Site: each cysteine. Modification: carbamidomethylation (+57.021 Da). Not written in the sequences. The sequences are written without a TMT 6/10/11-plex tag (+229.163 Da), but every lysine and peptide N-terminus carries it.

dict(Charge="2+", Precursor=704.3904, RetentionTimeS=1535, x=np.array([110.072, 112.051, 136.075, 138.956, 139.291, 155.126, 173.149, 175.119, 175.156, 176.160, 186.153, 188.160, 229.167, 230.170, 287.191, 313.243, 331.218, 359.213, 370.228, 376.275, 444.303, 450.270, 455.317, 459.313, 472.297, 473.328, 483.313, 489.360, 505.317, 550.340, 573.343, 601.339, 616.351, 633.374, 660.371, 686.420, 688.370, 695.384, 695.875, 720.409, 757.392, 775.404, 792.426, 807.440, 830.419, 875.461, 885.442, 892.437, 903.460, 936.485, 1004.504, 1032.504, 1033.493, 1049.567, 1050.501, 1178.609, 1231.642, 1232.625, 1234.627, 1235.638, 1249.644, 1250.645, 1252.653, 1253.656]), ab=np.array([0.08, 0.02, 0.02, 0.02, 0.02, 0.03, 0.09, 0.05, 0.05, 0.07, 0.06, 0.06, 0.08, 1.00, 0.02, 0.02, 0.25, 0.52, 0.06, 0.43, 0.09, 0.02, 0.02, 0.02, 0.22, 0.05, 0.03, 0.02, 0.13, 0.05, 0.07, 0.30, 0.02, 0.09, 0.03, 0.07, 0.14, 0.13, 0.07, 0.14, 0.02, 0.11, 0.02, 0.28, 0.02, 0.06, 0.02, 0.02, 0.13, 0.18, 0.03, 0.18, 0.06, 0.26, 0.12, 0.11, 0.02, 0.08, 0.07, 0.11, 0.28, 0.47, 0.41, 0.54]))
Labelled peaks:
- intact tag, 230.170
- a1, 331.218
- b1, 359.213
- y1, 376.275
- a2, 444.303
- b2, 472.297
- y2, 505.317
- a3, 573.343
- b3, 601.339
- y3-NH3, 616.351
- y3, 633.374
- a4, 660.371
- b4, 688.370
- precursor-H2O^2+, 695.384
- precursor-NH3^2+, 695.875
- y4, 720.409
- b5-H2O, 757.392
- b5, 775.404
- y5, 807.440
- a6, 875.461
- b6, 903.460
- y6, 936.485
- a7, 1004.504
- b7, 1032.504
- y7, 1049.567
Shortlist:
1) ELESSQEK (secure, 99%)
Elemental formula: C54[13C]8H104N12[15N]2O22
Calculated monoisotopic mass: 1406.7659 Da
Precursor mass error: +0.3 ppm
Intensity explained: 59%
Bonds covered: 7 of 7
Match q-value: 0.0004
Precursor neutral mass: 1406.766 Da

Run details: The sample is from Rattus norvegicus. Enzymatic digestion was performed using trypsin. Data were collected with HCD fragmentation on Q Exactive.